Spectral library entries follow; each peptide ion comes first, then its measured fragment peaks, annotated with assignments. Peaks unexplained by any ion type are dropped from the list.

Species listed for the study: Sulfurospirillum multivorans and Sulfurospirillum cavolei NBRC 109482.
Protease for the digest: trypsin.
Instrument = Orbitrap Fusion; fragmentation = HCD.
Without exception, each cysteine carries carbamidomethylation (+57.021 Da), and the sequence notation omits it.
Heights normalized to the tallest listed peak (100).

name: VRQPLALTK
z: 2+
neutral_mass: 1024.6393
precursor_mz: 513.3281
M/Z	relative abundance	Ion
129.102	100	y1-H2O
130.086	30	y1-NH3
147.113	60	y1
230.150	11	y2-H2O
239.151	8	b2-NH3
248.161	44	y2
256.177	6	b2
333.209	8	b6^2+
361.245	9	y3
384.236	6	b3
432.282	5	y4
440.275	6	b8^2+
504.323	15	parent-H2O^2+
594.374	12	b5
637.416	8	a6
665.411	55	b6
750.500	25	a7
778.495	59	b7
851.548	9	a8
861.533	7	b8-H2O
879.543	21	b8
Confidence in the match: 99%